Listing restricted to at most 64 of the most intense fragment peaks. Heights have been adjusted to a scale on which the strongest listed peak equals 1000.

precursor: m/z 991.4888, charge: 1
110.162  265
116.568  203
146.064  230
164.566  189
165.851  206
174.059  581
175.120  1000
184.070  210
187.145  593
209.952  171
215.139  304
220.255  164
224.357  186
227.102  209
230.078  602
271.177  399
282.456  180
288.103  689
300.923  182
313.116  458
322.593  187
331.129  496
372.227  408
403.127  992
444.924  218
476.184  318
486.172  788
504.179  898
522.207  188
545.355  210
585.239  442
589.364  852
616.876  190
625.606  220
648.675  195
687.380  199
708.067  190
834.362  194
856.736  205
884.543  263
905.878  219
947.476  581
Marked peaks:
ion	m/z
a1	146.064
b1	174.059
y1	175.120
internal TI-CO	187.145
internal TI	215.139
internal ND	230.078
b2	288.103
b3	403.127
a4	476.184
b4-H2O	486.172
b4	504.179
b5-H2O	585.239
y5	589.364
y6-NH3	687.380
Best match: [+42.0106]-MNDTVTIR (99%)
Error: +1.1 ppm
Intensity explained: 55%
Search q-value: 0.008
Protein: Small ribosomal subunit protein eS24 (RPS24, P62847)
Location: 1-8
Organism: Homo sapiens
Precursor neutral mass: 990.482 Da
Order taken from the database: V5-I7

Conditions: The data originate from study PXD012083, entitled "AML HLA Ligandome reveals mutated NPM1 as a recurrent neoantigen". In terms of species, the sample is from Homo sapiens. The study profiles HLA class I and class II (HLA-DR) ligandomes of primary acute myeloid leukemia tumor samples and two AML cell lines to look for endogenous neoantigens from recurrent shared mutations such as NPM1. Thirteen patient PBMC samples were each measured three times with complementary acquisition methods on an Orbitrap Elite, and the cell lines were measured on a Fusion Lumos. Experimental condition: material: peripheral blood mononuclear cells; clinical group: acute myeloid leukemia; extract: HLA-bound peptides (immunoprecipitation). Undigested sample; no protease applied. Fragmentation used: HCD.